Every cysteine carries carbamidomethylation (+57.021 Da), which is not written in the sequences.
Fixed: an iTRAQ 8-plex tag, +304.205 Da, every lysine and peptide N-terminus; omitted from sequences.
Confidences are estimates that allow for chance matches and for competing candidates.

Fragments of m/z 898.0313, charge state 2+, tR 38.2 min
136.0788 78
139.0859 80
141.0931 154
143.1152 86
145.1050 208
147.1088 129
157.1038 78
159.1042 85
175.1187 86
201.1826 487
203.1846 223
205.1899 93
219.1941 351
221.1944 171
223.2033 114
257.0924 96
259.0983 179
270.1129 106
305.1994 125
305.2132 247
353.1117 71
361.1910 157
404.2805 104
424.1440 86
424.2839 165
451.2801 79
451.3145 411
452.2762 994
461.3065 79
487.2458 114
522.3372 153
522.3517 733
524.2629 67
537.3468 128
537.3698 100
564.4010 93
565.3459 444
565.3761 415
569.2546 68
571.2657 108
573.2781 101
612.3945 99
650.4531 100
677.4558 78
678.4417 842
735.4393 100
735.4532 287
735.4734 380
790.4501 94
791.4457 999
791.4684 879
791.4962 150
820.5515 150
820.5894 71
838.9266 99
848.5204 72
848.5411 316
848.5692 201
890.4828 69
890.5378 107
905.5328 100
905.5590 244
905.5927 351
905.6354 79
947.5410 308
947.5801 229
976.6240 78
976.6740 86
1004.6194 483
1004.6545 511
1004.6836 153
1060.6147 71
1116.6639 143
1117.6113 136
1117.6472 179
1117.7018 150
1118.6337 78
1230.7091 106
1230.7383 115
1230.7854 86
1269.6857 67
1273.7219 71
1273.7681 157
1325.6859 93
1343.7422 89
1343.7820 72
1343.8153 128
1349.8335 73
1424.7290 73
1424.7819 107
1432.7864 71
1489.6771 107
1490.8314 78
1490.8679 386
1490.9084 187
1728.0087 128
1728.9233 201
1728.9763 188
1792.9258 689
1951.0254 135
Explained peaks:
y1 +K 451.31
y2 +A 522.35
y5 +PGD 791.45
y6 +V 890.54
y7 +G 947.54
y8 +I 1060.61
y9 +G 1117.65
y10 +L 1230.74
y11 +L 1343.82
b1 +F 452.28
b2 +L 565.38
b3 +L 678.44
b4 +G 735.47
b5 +I 848.54
b6 +G 905.59
b7 +V 1004.65
b10 +PGD 1273.77
a1 424.28
a2 537.37
a3 650.45
a5 820.55
tag ion 305.21
y9 isotope 1118.63
Top candidate: FLLGIGVPGDAK
Conf.: 99%
Other possibilities: none
Calculated monoisotopic mass: 1794.0865 Da
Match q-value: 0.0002
Precursor neutral mass: 1794.048 Da
Order not fixed by the main ion series: P8-D10

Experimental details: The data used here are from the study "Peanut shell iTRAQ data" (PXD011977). Sample from Arachis hypogaea. iTRAQ-labelled peptides pooled, fractionated by high-pH (pH 9.8) reversed-phase HPLC on a Prominence system, fractions analysed on a TripleTOF 5600. Recorded for this sample: run type: fraction series; material: shell; extract: high-pH reversed-phase peptide fraction; itraq channels: mixed treatment conditions. The proteins were cleaved with trypsin. Instrument = TripleTOF 5600.